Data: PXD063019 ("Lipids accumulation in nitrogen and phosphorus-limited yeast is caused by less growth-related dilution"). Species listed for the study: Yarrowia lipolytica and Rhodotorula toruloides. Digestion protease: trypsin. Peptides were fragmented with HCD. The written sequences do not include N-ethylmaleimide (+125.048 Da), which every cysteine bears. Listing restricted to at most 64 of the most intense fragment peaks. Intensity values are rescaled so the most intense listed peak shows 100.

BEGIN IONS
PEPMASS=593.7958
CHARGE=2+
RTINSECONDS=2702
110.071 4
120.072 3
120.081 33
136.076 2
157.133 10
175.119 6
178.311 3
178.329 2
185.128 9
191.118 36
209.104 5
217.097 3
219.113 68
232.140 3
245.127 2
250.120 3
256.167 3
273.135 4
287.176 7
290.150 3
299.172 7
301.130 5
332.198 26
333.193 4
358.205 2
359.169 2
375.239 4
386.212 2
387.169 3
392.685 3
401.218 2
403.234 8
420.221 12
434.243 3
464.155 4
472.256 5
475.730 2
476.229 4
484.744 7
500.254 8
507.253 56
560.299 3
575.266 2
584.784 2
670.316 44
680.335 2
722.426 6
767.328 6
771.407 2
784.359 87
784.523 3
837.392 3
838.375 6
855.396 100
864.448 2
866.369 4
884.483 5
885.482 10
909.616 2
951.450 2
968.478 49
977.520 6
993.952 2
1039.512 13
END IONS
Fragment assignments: y1 at 175.119 | y2 at 232.140 | y4 at 420.221 | y5 at 507.253 | y6 at 670.316 | y7 at 784.359 | y7++ at 392.685 | y8 at 855.396 | y9 at 968.478 | y9++ at 484.744 | y10 at 1039.512 | b2 at 219.113 | b3 at 332.198 | b4 at 403.234 | b6 at 680.335 | y5-H2O++ at 245.127 | y7-NH3 at 767.328 | y8-NH3 at 838.375 | y9-NH3 at 951.450 | y9-NH3++ at 476.229 | b5-NH3 at 500.254 | a2 at 191.118 | a4 at 375.239 | int(AL-CO) at 157.133 | int(AL) at 185.128 | int(ALA) at 256.167 | int(LAN) at 299.172 | immonium F at 120.081 | immonium Y at 136.076
Best candidate: FALANYSSTGR (near certain, 99%)
Modified residues: none | Elemental formula: C52H79N15O17 | Theoretical neutral mass: 1185.5778 Da | Explained intensity: 83% | Backbone bonds with an ion: 9 of 10 | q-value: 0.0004